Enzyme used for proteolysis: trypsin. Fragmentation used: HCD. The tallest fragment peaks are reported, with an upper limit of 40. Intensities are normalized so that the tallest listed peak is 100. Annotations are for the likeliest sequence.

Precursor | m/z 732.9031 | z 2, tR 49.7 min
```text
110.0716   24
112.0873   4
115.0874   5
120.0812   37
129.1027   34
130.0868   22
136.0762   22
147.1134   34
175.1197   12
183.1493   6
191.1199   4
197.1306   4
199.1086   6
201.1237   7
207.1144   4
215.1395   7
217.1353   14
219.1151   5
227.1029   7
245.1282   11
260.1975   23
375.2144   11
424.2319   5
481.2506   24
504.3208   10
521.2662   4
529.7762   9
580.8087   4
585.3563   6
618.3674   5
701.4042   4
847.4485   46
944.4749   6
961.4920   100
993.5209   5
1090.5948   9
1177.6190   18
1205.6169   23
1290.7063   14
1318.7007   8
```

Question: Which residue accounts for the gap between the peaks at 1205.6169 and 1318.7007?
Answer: The residue mass of leucine or isoleucine (L/I) is 113.0841, which matches the gap of 113.0838.

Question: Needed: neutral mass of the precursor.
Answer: Result 1463.792 Da; calc: (m/z − 1.00728) × 2.

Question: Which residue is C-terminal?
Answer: Lysine, i.e. K.

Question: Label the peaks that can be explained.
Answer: 147.1134 [y1 +K], 260.1975 [y2 +L], 504.3208 [y4 +PF], 618.3674 [y5 +N], 1090.5948 [y9], 219.1151 [b2 +FA], 375.2144 [b3 +R], 585.3563 [b5 +PI], 847.4485 [b7 +FD], 424.2319 [b7++], 961.4920 [b8 +N], 481.2506 [b8++], 529.7762 [b9++ +P], 1205.6169 [b10 +F], 1318.7007 [b11 +L], 129.1027 [y1-H2O], 130.0868 [y1-NH3], 944.4749 [b8-NH3], 521.2662 [b9-NH3++], 191.1199 [a2], 1177.6190 [a10], 1290.7063 [a11], 217.1353 [internal-PF-CO], 245.1282 [internal-PF], 112.0873 [immonium R-NH3], 120.0812 [immonium F]

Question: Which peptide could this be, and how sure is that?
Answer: FARPIFDNPFLK [99%]